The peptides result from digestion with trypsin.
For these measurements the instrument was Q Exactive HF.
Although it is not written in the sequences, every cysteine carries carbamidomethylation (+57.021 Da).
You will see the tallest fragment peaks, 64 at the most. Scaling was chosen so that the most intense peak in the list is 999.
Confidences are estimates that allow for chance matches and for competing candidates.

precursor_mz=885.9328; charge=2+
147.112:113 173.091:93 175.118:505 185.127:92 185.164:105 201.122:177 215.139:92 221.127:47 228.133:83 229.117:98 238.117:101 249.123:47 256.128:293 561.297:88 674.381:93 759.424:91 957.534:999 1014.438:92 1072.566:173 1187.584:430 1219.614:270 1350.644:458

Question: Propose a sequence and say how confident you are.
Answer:
#1 ATTFYDDPSVIAEVSR | 0.99

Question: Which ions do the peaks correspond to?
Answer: 175.118 is y1, 561.297 is y5, 674.381 is y6, 957.534 is y9, 1072.566 is y10, 1187.584 is y11, 1350.644 is y12, 173.091 is b2, 256.128 is b3-H2O, 185.127 is internal-IA, 201.122 is internal-EV-CO, 221.127 is internal-TF-CO, 229.117 is internal-EV, 249.123 is internal-TF

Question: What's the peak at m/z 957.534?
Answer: At m/z 957.534: y9, corresponding to the last 9 residues (PSVIAEVSR), charge 1+.

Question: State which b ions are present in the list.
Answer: b2.

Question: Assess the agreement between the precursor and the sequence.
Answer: By calculation the m/z is 885.9309, which means an error of +2.2 ppm.